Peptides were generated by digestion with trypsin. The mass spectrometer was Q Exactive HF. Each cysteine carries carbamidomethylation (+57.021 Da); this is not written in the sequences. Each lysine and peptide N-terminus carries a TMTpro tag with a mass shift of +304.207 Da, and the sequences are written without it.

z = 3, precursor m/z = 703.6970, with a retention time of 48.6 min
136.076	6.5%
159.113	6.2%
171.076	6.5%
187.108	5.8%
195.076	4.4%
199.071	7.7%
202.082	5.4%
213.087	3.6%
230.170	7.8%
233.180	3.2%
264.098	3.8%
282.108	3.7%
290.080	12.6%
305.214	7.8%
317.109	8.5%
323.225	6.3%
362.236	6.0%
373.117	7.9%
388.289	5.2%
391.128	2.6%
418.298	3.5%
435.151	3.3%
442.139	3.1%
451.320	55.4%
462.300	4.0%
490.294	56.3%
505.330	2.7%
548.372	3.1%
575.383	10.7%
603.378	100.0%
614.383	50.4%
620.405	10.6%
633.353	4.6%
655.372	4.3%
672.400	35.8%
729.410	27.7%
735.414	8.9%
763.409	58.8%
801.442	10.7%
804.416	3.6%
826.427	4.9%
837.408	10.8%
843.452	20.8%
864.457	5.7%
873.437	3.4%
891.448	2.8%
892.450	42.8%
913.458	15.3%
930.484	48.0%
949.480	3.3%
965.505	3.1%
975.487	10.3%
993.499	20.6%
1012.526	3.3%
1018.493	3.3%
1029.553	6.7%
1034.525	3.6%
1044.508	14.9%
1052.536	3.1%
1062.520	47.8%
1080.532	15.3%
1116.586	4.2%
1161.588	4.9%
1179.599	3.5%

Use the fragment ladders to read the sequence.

The precursor at m/z 703.6970 with charge 3+ has a neutral mass of 2108.069 Da.

y ions: C-terminus first, starting mass water plus a proton (19.018):
y1 451.320: +432.302 = K(+304.21)
y2 614.383: +163.063 = Y
y3 729.410: +115.027 = D
y4 843.452: +114.042 = N
y5 930.484: +87.032 = S
y6 1029.553: +99.069 = V
y7 1116.586: +87.033 = S
MH+ minus the last y ion: 992.49 = an open gap

b ions in order from the N-terminus, measured from a proton (1.007):
b1 362.236: +361.229 = G with the terminal +304.21
b2 490.294: +128.058 = Q
b3 603.378: +113.084 = L/I
b4 763.409: +160.031 = C(+57.02)
b5 892.450: +129.041 = E
b6 993.499: +101.049 = T
b7 1080.532: +87.033 = S
b8 1179.599: +99.067 = V

The matched peptide is GQLCETSVSNDYK, calculated mass 2108.071 Da. Note that the steps do not separate L from I.

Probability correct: 99%
Fragment annotation: 451.320 y1 | 614.383 y2 | 729.410 y3 | 843.452 y4 | 930.484 y5 | 1029.553 y6 | 1116.586 y7 | 362.236 b1 | 490.294 b2 | 603.378 b3 | 763.409 b4 | 892.450 b5 | 993.499 b6 | 1080.532 b7 | 1179.599 b8 | 826.427 y4-NH3 | 913.458 y5-NH3 | 1012.526 y6-NH3 | 975.487 b6-H2O | 1062.520 b7-H2O | 1161.588 b8-H2O | 462.300 a2 | 575.383 a3 | 735.414 a4 | 864.457 a5 | 965.505 a6 | 1052.536 a7 | 159.113 internal-SV-CO | 187.108 internal-SV | 202.082 internal-SN | 290.080 internal-CE | 317.109 internal-SND | 373.117 internal-CET-H2O | 391.128 internal-CET | 136.076 Imm-Y | 305.214 cleaved tag